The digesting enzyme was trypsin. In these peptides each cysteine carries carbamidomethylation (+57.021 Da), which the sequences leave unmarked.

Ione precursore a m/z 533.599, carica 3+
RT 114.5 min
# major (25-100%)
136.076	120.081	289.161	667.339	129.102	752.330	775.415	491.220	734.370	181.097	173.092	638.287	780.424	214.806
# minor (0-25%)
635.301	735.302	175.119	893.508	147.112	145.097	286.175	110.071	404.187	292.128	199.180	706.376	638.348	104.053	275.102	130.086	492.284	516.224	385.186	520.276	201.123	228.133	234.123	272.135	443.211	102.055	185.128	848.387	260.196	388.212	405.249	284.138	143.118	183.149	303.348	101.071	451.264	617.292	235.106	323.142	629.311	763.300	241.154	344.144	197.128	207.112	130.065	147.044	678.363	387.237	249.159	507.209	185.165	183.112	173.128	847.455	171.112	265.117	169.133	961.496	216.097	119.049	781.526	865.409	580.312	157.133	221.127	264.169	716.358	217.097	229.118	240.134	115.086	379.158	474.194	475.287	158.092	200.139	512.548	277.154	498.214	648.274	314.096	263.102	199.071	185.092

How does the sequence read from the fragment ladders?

Precursor at m/z 533.599 and 3+, hence neutral mass 1597.775 Da.

The y ladder begins at 19.018 (water plus a proton) and is read from the C-terminus:
y1 175.119: +156.101 = R
y2 289.161: +114.042 = N
y3 404.187: +115.026 = D
y4 491.220: +87.033 = S
y5 638.287: +147.067 = F
y6 752.330: +114.043 = N
y7 865.409: +113.079 = L/I
Last y ion to MH+: 733.37 = an open gap

b series read N-terminus first; origin at a proton (1.007):
b(n) 405.249: +404.242 = an open gap
b(n) 520.276: +115.027 = D
b(n) 635.301: +115.025 = D
b(n) 734.370: +99.069 = V
b(n) 847.455: +113.085 = L/I
b(n) 961.496: +114.041 = N

What the steps support is [404.242 Da]DDVLNFSDNR; they leave the rest open. Each L may be isoleucine.

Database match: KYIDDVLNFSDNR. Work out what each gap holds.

Gap 404.242 -> KYI (404.242)
Whole peptide: calculated 1597.774 Da, measured 1597.775.

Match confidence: confident
Fragment ions: y1 (175.119) | y2 (289.161) | y3 (404.187) | y4 (491.220) | y5 (638.287) | y6 (752.330) | y7 (865.409) | b3 (405.249) | b4 (520.276) | b5 (635.301) | b6 (734.370) | b7 (847.455) | b8 (961.496) | y1-NH3 (158.092) | y2-NH3 (272.135) | y4-NH3 (474.194) | y6-NH3 (735.302) | y7-NH3 (848.387) | b3-H2O (387.237) | b5-H2O (617.292) | b6-H2O (716.358) | a2 (264.169) | a6 (706.376) | internal LN-CO (200.139) | internal ID-CO (201.123) | internal FS-CO (207.112) | internal FS-H2O (217.097) | internal LN (228.133) | internal ID (229.118) | internal FS (235.106) | internal YI-CO (249.159) | internal YI (277.154) | internal IDD (344.144) | internal IDDV (443.211) | internal YIDD (507.209) | immonium F (120.081) | immonium Y (136.076)